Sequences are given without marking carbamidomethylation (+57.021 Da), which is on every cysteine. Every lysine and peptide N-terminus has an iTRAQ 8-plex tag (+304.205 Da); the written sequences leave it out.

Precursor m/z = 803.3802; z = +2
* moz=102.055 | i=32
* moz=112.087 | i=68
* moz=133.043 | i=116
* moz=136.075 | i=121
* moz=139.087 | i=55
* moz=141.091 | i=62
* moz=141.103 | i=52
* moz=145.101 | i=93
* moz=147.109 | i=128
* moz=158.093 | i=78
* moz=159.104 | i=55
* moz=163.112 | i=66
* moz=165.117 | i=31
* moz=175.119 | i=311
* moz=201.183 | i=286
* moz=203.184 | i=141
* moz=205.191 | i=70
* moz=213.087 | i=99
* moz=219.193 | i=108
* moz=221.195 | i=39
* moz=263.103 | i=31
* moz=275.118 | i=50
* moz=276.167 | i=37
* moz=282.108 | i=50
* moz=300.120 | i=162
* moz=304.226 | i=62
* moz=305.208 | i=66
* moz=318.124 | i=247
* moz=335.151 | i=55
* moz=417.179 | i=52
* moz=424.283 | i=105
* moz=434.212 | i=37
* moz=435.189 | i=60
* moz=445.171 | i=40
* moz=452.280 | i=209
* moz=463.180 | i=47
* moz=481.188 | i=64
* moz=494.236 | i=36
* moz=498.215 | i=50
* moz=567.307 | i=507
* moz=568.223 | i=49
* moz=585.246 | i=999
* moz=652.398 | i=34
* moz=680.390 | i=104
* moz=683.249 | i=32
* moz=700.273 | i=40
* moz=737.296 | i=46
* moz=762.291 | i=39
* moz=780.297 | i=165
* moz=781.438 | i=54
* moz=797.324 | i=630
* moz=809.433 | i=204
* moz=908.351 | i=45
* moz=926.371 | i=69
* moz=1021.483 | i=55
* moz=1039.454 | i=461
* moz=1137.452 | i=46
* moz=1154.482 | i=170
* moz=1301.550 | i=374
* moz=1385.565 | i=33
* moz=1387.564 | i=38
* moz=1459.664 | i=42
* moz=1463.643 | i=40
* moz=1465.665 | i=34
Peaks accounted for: {"imm. E": 102.055, "imm. R-NH3": 112.087, "imm. C(cam)": 133.043, "imm. Y": 136.075, "y1-NH3": 158.093, "y1": 175.119, "int. PD": 213.087, "int. PDS-H2O": 282.108, "int. PDS": 300.120, "y2-NH3": 318.124, "y2": 335.151, "a1": 424.283, "b1": 452.280, "int. PDSY": 463.180, "y3-NH3": 481.188, "y3": 498.215, "b2": 567.307, "y4-NH3": 568.223, "y4": 585.246, "a3": 652.398, "b3": 680.390, "y5-NH3": 683.249, "y5": 700.273, "y6-NH3": 780.297, "a4": 781.438, "y6": 797.324, "b4": 809.433, "y7-H2O": 908.351, "y7": 926.371, "y8": 1039.454, "y9-NH3": 1137.452, "y9": 1154.482}
Call: FDLEPDSYCR
Confidence in the match: 99%
Mods: only the fixed ones
Chemical formula: C63[13C]7H104N17[15N]O23S
Monoisotopic mass: 1604.7448 Da
Error: +0.7 ppm
Explained intensity: 70%
Bond coverage: 9 of 9
Protein match: Procollagen C-endopeptidase enhancer (PCOLCE, A0A8C2Y0C4)
Position in protein: 231-240
Organism: Capra hircus
Order taken from the database: none

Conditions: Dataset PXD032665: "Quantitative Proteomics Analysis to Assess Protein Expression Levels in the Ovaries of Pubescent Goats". Material from Capra hircus was analysed. Recorded for this sample: strain: Anhui white goat; material: ovary; itraq mix: prepubertal and pubertal ovaries. Enzyme: trypsin. The data come from Q Exactive HF.